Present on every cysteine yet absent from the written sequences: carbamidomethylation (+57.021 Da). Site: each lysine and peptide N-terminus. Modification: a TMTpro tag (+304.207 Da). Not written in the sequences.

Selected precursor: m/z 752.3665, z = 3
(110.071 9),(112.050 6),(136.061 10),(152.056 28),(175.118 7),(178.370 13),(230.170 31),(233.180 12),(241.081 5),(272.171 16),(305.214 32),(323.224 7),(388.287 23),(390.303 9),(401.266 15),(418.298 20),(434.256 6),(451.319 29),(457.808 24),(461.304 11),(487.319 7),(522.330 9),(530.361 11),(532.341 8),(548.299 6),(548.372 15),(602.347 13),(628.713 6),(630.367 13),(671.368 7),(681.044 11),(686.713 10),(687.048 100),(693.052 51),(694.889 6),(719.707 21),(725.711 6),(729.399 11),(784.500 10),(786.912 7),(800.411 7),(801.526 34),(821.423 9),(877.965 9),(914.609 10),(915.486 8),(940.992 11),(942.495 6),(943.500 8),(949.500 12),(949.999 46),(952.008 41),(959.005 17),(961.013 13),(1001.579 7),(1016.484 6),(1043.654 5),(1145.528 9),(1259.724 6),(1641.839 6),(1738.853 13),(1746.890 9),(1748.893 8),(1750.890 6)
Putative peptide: IS(ph)DS(ph)ESEELPKPR (very high)
Modified residues: phosphorylation on S2 and phosphorylation on S4
Explained intensity: 29%
Bond coverage: 8 of 12
From protein: Protein IWS1 homolog (Iws1, Q8C1D8)
Position in protein: 182-194
Species: Mus musculus
Observed mass: 2254.078 Da
Ions assigned: 175.118 is y1 | 272.171 is y2 | 305.214 is intact tag | 390.303 is a1 | 401.266 is y4^2 | 418.298 is b1 | 457.808 is y5^2 | 487.319 is b2-H3PO4 | 522.330 is y6^2 | 602.347 is b3-H3PO4 | 630.367 is y8^2 | 694.889 is y9^2 | 719.707 is prec-H3PO4^3 | 729.399 is y10-H3PO4^2 | 784.500 is y4-NH3 | 786.912 is y11-H3PO4^2 | 801.526 is y4 | 914.609 is y5 | 1043.654 is y6 | 1259.724 is y8

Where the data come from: Biological source: Mus musculus. Proteins were digested with trypsin. Fragment spectra were generated by HCD and measured on Orbitrap Fusion Lumos.